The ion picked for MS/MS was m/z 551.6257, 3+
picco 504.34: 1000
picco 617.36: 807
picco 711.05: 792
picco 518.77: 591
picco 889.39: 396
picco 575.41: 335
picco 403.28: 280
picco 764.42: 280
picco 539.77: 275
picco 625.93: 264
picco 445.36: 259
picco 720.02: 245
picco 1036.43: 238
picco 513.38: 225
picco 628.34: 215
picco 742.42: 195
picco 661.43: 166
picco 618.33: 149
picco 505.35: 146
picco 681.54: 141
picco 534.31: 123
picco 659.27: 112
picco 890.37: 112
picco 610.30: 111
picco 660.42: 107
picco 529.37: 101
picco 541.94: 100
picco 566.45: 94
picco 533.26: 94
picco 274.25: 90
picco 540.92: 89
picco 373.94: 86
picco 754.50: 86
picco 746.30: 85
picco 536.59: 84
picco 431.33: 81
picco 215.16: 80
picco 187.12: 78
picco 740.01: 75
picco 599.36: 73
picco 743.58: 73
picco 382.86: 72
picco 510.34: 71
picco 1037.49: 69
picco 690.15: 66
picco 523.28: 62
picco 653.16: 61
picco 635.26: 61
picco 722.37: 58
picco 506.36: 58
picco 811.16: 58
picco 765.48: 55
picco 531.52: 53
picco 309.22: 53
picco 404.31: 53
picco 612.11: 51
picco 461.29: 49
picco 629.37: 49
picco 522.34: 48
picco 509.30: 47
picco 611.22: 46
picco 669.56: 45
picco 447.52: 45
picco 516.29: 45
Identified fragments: y2 +VR at 274.25, y3 +E at 403.28, y4 +T at 504.34, y5 +L at 617.36, y5^2+ at 309.22, y6 +F at 764.42, y6^2+ at 382.86, y8^2+ +NF at 513.38, y12^2+ at 720.02, b2 +TI at 215.16, b5 +DQA at 529.37, b6 +V at 628.34, b7 +N at 742.42, b8 +F at 889.39, b8^2+ at 445.36, b9 +F at 1036.43, b9^2+ at 518.77, b10^2+ +L at 575.41, b11^2+ +T at 625.93, b13^2+ +EV at 740.01, y5-18 at 599.36, y12-18^2+ at 711.05, b6-18 at 610.30, b10-18^2+ at 566.45, b12-18^2+ at 681.54, a2 at 187.12, y3 isotope at 404.31, y4 isotope at 505.35, y5 isotope at 618.33, b6 isotope at 629.37, b7 isotope at 743.58, y6 isotope at 765.48, b8 isotope at 890.37, b9 isotope at 1037.49
Leading candidate: TIDQAVNFFLTEVR, confident, 99%
Modifications: none
Monoisotopic mass: 1651.8570 Da
Precursor error: -1.0 ppm
Backbone bonds with an ion: 10 of 13
Source protein: Large ribosomal subunit protein mL50 (CGI_10008410, K1Q9L1)
Position in protein: 145-158
Organism: Magallana gigas
Residues the ladder does not order: T1-I2, D3-A5

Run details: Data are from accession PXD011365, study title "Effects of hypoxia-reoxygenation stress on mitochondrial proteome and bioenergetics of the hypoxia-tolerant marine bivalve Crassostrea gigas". The sample was sourced from Magallana gigas. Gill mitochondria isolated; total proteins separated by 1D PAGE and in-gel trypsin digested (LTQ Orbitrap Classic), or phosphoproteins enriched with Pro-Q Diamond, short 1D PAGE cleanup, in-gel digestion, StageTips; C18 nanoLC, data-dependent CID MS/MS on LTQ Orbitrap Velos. The proteins were cleaved with trypsin. Fragment tolerance: 0.5 m/z.